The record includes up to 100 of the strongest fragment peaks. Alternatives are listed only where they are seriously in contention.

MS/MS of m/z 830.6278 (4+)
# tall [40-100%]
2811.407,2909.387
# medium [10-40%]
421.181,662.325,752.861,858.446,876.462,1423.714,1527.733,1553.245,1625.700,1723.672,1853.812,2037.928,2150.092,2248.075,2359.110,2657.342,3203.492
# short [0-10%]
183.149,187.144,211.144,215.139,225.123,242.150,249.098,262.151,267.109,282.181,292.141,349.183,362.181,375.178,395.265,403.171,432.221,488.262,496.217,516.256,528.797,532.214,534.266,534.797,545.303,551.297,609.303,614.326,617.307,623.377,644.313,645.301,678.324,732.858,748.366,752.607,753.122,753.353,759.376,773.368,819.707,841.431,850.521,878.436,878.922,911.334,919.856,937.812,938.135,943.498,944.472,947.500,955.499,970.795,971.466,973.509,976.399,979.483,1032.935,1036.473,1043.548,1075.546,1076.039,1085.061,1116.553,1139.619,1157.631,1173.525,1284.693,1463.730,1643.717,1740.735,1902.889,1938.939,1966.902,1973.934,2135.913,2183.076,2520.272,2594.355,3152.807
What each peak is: 262.151 [y2 +SR]; 349.183 [y3 +S]; 496.217 [y4 +M[Oxidation]]; 609.303 [y5 +L]; 911.334 [y14(2+)]; 215.139 [b2 +LT]; 876.462 [b8]; 973.509 [b9 +P]; 1157.631 [b11 +LA]; 432.221 [y4-CH4SO]; 545.303 [y5-CH4SO]; 678.324 [y6-H3PO4]; 1723.672 [y14-H3PO4]; 919.856 [y15-H3PO4(2+)]; 976.399 [y16-H3PO4(2+)]; 1032.935 [y17-H3PO4(2+)]; 2135.913 [y18-H3PO4]; 1173.525 [y20-H3PO4(2+)]; 488.262 [b5-H2O]; 617.307 [b6-H2O]; 858.446 [b8-H2O]; 955.499 [b9-H2O]; 534.797 [b10-H2O(2+)]; 1139.619 [b11-H2O]; 187.144 [a2]
Best match: LTPGHELQPLALIDARPC[Carbamidomethyl]S[Phospho]RAS[Phospho]S[Phospho]LM[Oxidation]SSR
Probability correct: 0.85
Lower-ranked matches: another sequence or form (0.15)
Elemental formula: C129H222N41O51P3S2; Explained intensity: 17%; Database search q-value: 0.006; Source protein: Gap junction protein (LOC113094920, A0A6P6P595); Position in protein: 345-372; Observed mass: 3318.482 Da

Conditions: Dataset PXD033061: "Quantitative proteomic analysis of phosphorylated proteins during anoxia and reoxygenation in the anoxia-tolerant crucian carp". The origin of the sample is Carassius carassius. The sample was digested using trypsin. MS used: Q Exactive.